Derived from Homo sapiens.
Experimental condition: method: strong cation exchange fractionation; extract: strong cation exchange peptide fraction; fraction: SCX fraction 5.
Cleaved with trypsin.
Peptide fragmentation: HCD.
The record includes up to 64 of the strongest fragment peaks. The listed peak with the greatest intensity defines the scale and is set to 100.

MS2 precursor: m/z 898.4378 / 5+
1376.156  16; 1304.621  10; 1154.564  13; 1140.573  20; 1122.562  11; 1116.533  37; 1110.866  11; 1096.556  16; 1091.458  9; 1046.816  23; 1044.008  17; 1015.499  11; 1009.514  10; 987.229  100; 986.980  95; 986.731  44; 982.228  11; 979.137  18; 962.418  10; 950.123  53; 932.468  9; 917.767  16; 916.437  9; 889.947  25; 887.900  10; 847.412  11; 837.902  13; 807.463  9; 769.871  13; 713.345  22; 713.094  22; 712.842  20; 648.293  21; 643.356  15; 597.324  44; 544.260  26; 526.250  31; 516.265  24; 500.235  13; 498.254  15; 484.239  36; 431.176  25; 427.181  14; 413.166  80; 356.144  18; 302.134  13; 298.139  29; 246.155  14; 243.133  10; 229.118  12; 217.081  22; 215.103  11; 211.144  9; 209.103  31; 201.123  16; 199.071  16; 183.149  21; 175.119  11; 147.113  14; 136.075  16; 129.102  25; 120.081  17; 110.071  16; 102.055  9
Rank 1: ESVDLPEEKLPISDSPPDTQEIHVIEQEKLEAQDSGEEAR at M+1
P(correct): 90%
Elemental formula: C190H304N50O75 | Theoretical neutral mass: 4486.1511 Da | Protein match: Protein ELYS (AHCTF1, Q8WYP5) | Species: Homo sapiens | Order not fixed by the main ion series: E1-S2, V3-D4, P6-L10, P11-D14, P17-V24, I25-L30, A32-D34, S35-E38
Peak identities:
a1: 102.055
immonium H: 110.071
y1: 175.119
b2-H2O: 199.071
b2: 217.081
y2: 246.155
b3-H2O: 298.139
internal SVD: 302.134
internal PEE: 356.144
b4-H2O: 413.166
b4: 431.176
internal PEEK: 484.239
internal IEQE: 500.235
a5: 516.265
b5-H2O: 526.250
b5: 544.260
internal PEEKL: 597.324
y6: 648.293
y16 2+: 916.437
y24 3+: 917.767
y25 3+: 950.123
y9: 962.418
y26 3+: 979.137
y10: 1091.458
y30 3+: 1116.533
b10-H2O: 1122.562
b10: 1140.573
y24 2+: 1376.156